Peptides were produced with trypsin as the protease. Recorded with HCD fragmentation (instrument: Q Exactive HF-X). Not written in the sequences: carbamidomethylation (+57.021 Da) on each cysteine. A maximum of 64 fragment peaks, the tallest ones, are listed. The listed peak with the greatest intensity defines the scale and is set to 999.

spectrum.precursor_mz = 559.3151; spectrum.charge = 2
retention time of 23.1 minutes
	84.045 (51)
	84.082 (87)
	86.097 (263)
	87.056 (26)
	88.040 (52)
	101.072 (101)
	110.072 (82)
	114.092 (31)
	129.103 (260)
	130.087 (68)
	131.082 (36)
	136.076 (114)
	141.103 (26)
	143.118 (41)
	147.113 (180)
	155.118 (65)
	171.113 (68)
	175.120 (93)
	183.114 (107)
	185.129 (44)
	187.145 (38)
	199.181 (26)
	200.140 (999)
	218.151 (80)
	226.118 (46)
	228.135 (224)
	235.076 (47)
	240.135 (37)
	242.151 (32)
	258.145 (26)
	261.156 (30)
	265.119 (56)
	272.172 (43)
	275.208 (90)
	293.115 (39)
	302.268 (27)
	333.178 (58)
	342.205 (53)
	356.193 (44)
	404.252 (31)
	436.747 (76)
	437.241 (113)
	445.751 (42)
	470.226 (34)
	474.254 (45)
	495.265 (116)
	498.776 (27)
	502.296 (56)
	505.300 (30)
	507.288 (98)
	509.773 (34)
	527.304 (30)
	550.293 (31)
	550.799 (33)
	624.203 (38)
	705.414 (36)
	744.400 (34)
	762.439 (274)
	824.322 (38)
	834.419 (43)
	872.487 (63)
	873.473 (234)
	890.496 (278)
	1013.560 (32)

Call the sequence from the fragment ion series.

Precursor neutral mass is 1116.616 Da (m/z 559.3151, charge state 2+).

For the y series, read from the C-terminus and start from water plus a proton (19.018):
y1 147.113: +128.095 = K
y2 275.208: +128.095 = K
y3 404.252: +129.044 = E
y4 505.300: +101.048 = T
y6 705.414: +200.114 = a gap that may be L/I + S, or T + V (this step gives no order)
y7 762.439: +57.025 = G
y8 890.496: +128.057 = Q
Gap from the last y ion to MH+: 227.13 = a gap that may be A + R, or L/I + N, or Q + V (this step gives no order)

b ladder, starting at 1.007 for a proton, read from the N-terminus:
b2 228.135: +227.128 = a gap that may be A + R, or L/I + N, or Q + V (this step gives no order)
b3 356.193: +128.058 = Q

That gives [227.128]QG[200.114]TEKK; these steps do not settle the rest.

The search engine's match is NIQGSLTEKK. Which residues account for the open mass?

Gap 227.128 -> NI (227.127)
Gap 200.114 -> SL (200.116)
Total: 1116.614 Da calculated, 1116.616 Da from the precursor.

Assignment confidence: 99%
Fragment matches: y1 (147.113), y2 (275.208), y3 (404.252), y4 (505.300), y6 (705.414), y7 (762.439), y8 (890.496), y8 2+ (445.751), y9 2+ (502.296), b2 (228.135), b3 (356.193), y1-H2O (129.103), y1-NH3 (130.087), y8-H2O (872.487), y8-NH3 (873.473), y8-H2O 2+ (436.747), y8-NH3 2+ (437.241), a1 (87.056), a2 (200.140), p-NH3 2+ (550.799), internal-EK-H2O (240.135), internal-IQ (242.151), internal-EK (258.145), immonium E-H2O (84.045), immonium K-NH3 (84.082), immonium L/I (86.097), immonium Q (101.072)